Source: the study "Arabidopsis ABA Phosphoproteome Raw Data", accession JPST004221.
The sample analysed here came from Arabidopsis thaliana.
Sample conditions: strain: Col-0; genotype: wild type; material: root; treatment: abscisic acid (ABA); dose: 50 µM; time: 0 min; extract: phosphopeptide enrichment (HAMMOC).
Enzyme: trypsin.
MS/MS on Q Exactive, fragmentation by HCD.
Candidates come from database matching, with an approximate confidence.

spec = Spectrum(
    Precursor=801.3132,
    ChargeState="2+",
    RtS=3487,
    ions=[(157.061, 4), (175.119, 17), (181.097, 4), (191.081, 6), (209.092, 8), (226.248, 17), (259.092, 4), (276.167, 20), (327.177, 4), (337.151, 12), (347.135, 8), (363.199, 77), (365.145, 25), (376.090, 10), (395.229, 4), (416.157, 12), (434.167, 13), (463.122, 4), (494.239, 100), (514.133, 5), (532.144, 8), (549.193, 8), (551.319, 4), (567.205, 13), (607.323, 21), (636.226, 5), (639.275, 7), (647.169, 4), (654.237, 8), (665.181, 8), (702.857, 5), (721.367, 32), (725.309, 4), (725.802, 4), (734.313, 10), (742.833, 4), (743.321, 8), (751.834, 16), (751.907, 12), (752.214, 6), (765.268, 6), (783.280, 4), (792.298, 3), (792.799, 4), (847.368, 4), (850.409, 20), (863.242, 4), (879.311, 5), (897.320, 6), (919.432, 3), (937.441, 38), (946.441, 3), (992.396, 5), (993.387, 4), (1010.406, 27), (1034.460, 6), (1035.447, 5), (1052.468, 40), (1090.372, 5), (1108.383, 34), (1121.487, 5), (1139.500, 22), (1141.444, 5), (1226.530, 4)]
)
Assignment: [Gln->pyro-Glu]-QPS[Phospho]SSDSENIMSTR, near certain
Mods: cyclisation to pyroglutamate on the N-terminus and phosphorylation on S3
Monoisotopic mass: 1600.6076 Da
Mass error: +2.6 ppm
Intensity explained: 75%
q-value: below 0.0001
Observed mass: 1600.612 Da
Stretches of unproven order: Q1-P2
Peaks accounted for:
- y1, 175.119
- a2, 181.097
- b2-H2O, 191.081
- b2, 209.092
- y2, 276.167
- y3, 363.199
- b4-H3PO4, 365.145
- b3, 376.090
- b4, 463.122
- y4, 494.239
- b5-H2O, 532.144
- b6-H3PO4, 567.205
- y5, 607.323
- b6-H2O, 647.169
- b7-H3PO4, 654.237
- b6, 665.181
- y6, 721.367
- b7, 752.214
- b8-H3PO4, 783.280
- precursor-NH3++, 792.799
- y7, 850.409
- b8-H2O, 863.242
- b9-H3PO4, 897.320
- y8-H2O, 919.432
- y8, 937.441
- b10-H3PO4, 1010.406
- y9-H2O, 1034.460
- y9-NH3, 1035.447
- y9, 1052.468
- b10-H2O, 1090.372
- b10, 1108.383
- y10-H2O, 1121.487
- y10, 1139.500
- b11-H3PO4, 1141.444
- y11, 1226.530